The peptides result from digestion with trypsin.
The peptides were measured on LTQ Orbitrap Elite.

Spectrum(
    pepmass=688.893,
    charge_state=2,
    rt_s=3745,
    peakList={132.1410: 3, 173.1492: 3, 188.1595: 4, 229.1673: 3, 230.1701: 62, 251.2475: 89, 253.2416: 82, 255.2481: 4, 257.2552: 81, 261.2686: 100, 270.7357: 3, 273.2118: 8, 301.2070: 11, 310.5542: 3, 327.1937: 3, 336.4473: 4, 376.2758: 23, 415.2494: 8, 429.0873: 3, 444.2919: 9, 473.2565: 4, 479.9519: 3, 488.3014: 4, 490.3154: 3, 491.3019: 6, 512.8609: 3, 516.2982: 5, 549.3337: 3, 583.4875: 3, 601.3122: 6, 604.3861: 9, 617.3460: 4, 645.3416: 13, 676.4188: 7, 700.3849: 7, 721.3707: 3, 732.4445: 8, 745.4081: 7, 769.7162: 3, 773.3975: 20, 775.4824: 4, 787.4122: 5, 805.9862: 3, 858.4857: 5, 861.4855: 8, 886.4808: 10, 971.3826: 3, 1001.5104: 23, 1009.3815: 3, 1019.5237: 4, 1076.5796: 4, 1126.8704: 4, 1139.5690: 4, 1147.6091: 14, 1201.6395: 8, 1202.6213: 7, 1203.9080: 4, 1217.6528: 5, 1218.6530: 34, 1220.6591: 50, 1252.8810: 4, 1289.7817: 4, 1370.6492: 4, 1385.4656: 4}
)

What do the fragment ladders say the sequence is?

Precursor m/z = 688.893, charge = 2+, neutral mass = 1375.771 Da.

In the y series, reading runs from the C-terminus and begins at water plus a proton (19.018):
y1 376.2758: +357.2580 = K(+229.16)
y2 491.3019: +115.0261 = D
y3 604.3861: +113.0842 = L/I
y4 732.4445: +128.0584 = Q
y5 861.4855: +129.0410 = E
y7 1076.5796: +215.0941 = a gap that could be N + T, or Q + S
From the last y ion up to MH+: 300.20 = A with the terminal +229.16

b series, read from the N-terminus, beginning at a proton (1.007):
b1 301.2070: +300.1997 = A with the terminal +229.16
b2 415.2494: +114.0424 = N
b3 516.2982: +101.0488 = T
b4 645.3416: +129.0434 = E
b5 773.3975: +128.0559 = Q
b6 886.4808: +113.0833 = L/I
b7 1001.5104: +115.0296 = D
Final b -> MH+ less water: 357.26 = K(+229.16)

Matched peptide: [TMT6plex]-ANTEQIDK[TMT6plex]. Calculated mass: 1375.771 Da. The masses do not tell L from I, so that choice is not read from the ladders.

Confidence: confident
Peaks accounted for:
  376.2758 y1
  491.3019 y2
  604.3861 y3
  732.4445 y4
  861.4855 y5
  1076.5796 y7
  301.2070 b1
  415.2494 b2
  516.2982 b3
  645.3416 b4
  773.3975 b5
  886.4808 b6
  1001.5104 b7
  473.2565 y6-NH3²⁺
  273.2118 a1
  488.3014 a3
  617.3460 a4
  745.4081 a5
  858.4857 a6
  230.1701 tag ion